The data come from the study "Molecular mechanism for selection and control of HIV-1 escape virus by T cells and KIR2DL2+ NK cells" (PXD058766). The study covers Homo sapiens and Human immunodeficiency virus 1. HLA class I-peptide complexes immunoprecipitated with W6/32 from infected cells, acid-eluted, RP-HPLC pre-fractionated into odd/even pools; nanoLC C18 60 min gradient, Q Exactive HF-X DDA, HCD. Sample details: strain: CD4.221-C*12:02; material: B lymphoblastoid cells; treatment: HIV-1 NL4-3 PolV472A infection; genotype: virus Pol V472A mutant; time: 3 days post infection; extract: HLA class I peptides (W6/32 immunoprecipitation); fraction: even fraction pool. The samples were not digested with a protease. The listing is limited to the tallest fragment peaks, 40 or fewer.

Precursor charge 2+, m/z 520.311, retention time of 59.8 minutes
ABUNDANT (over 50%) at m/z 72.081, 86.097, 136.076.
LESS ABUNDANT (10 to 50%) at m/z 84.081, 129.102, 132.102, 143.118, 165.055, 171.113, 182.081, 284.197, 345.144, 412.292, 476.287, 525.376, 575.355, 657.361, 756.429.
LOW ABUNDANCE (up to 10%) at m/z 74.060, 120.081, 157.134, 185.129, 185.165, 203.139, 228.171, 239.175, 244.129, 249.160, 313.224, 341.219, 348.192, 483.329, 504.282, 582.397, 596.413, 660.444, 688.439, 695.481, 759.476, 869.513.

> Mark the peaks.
[(182.081, "y1"), (345.144, "y2"), (657.361, "y5"), (756.429, "y6"), (869.513, "y7"), (171.113, "b2"), (284.197, "b3"), (582.397, "b6"), (695.481, "b7"), (143.118, "a2"), (157.134, "int. AI-CO"), (185.129, "int. AI"), (228.171, "int. VK"), (313.224, "int. KAL"), (348.192, "int. ALY"), (412.292, "int. AIVK"), (476.287, "int. KALY"), (72.081, "V immonium"), (84.081, "K-NH3 immonium"), (86.097, "L/I immonium"), (136.076, "Y immonium")]

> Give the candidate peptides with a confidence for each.
VAIVKALYY - 0.99